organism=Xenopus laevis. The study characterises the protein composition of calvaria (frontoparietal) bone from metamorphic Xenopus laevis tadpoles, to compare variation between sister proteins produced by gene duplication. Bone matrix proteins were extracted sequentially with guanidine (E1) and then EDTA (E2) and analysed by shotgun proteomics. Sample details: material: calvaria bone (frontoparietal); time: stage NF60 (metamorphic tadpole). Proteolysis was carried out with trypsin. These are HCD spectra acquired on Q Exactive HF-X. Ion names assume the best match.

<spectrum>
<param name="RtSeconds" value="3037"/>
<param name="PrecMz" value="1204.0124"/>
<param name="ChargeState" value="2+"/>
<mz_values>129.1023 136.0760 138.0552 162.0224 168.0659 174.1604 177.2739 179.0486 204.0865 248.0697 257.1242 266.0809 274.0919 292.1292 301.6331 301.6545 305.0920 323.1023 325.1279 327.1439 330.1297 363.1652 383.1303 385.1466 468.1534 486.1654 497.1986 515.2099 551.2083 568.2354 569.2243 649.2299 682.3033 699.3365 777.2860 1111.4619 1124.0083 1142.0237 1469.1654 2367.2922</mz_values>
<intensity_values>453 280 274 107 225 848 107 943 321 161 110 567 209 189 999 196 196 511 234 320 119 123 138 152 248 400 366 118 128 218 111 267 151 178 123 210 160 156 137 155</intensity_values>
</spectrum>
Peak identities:
179.0486 → y1 +C(+57.02)
266.0809 → y2 +S
323.1023 → y3 +G
486.1654 → y4 +Y
649.2299 → y5 +Y
777.2860 → y7 +GA
330.1297 → b3 +EEA
515.2099 → b5 +NA
699.3365 → b7 +AL
248.0697 → y2-H2O
305.0920 → y3-H2O
468.1534 → y4-H2O
497.1986 → b5-H2O
568.2354 → b6-H2O
569.2243 → b6-NH3
682.3033 → b7-NH3
257.1242 → internal-ANA
292.1292 → internal-GAY
136.0760 → Imm-Y
ID: EEANAALDSC(+57.02)VALTGQGAYYGSC(+57.02)
Est. probability: 0.90
Modified residues: carbamidomethylation on C10 and carbamidomethylation on C23
Calculated monoisotopic mass: 2406.0104 Da
Explained intensity: 48%
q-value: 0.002
Measured neutral mass: 2406.010 Da
Residues whose order the peaks leave open: E1-A3, N4-A5, A6-L7, D8-Q16, G17-A18